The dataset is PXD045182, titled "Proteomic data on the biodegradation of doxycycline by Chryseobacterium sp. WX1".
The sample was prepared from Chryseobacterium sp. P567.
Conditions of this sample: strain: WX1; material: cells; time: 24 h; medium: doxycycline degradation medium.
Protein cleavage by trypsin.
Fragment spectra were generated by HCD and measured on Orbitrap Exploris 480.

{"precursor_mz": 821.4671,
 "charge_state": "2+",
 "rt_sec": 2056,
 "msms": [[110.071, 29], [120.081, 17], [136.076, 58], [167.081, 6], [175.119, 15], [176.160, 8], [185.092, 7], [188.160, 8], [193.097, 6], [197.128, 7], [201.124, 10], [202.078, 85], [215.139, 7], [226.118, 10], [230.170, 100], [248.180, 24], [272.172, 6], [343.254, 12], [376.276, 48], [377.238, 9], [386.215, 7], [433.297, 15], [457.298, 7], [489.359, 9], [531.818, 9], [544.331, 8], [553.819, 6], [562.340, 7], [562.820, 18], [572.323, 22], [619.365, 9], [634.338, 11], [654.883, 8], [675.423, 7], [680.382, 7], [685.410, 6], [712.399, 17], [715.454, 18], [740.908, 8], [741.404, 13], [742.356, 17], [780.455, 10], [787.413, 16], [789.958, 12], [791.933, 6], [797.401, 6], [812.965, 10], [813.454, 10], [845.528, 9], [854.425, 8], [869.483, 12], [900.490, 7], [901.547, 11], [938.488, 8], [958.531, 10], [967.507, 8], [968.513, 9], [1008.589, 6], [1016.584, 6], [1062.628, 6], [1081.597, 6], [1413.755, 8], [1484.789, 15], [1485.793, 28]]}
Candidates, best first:
#1 [TMT6plex]-FQEYGIIEGK[TMT6plex] - near certain
Modifications: a TMT 6/10/11-plex tag on the N-terminus and a TMT 6/10/11-plex tag on K10 | Elemental formula: C71[13C]8H122N14[15N]2O21 | Calculated monoisotopic mass: 1640.9180 Da | Explained intensity: 35% | Cleavages seen: 8 of 9 | Observed mass: 1640.920 Da | Order not fixed by the main ion series: Q2-E3
Fragment matches: 120.081 [imm(F)], 136.076 [imm(Y)], 230.170 [tag ion], 376.276 [y1], 377.238 [b1], 433.297 [y2], 544.331 [y3-H2O], 562.340 [y3], 634.338 [b3], 675.423 [y4], 797.401 [b4], 845.528 [y6], 854.425 [b5], 967.507 [b6], 968.513 [b6 iso1], 1008.589 [y7]